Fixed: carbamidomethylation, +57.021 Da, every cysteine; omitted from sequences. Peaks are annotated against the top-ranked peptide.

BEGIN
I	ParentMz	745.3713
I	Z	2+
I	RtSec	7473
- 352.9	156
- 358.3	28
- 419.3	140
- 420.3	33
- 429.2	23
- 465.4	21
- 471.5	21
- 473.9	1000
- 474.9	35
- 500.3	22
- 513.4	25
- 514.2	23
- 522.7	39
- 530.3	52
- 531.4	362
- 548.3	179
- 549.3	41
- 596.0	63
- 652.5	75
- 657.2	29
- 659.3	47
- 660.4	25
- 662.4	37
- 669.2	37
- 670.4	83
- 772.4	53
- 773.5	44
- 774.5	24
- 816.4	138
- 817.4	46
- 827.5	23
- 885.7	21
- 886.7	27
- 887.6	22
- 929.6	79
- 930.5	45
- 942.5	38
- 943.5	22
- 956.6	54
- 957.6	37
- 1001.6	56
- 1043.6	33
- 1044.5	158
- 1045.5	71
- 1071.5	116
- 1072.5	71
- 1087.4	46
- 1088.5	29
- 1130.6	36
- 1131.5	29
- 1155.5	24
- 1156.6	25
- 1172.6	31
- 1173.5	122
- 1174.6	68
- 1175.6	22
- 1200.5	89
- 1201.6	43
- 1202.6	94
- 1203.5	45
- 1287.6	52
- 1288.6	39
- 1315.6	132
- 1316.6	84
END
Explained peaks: 419.3 (y3); 548.3 (y4); 473.9 (y7++); 531.4 (y8++); 596.0 (y9++); 429.2 (b4); 657.2 (b6); 942.5 (b8); 1071.5 (b9); 1202.6 (b10); 1315.6 (b11); 530.3 (y4-H2O); 816.4 (y6-NH3); 1044.5 (y8-NH3); 1172.6 (y9-H2O); 1173.5 (y9-NH3); 1287.6 (a11); 420.3 (y3 13C); 549.3 (y4 13C); 817.4 (y6-NH3 13C); 943.5 (b8 13C); 1045.5 (y8-NH3 13C); 1072.5 (b9 13C); 1203.5 (b10 13C); 1316.6 (b11 13C)
Plausible peptides:
1. DALEDLEREMIR [99%]
Modified residues: none | Theoretical neutral mass: 1488.7242 Da | Precursor error: +2.6 ppm | Intensity explained: 66% | Bond coverage: 8 of 11 | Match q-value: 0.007 | Precursor neutral mass: 1488.728 Da | Residues the ladder does not order: D1-L3, E7-R8

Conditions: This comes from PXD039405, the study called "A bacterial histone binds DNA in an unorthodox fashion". Conditions of this sample: organism: Bdellovibrio bacteriovorus; material: cells; extract: sucrose gradient top fraction (soluble cytosolic proteins); method: LTQ Orbitrap Velos, CID, 120 min stepped gradient. Protease for the digest: trypsin. Fragmentation by CID. Expect fragment mass errors of up to 0.5 m/z.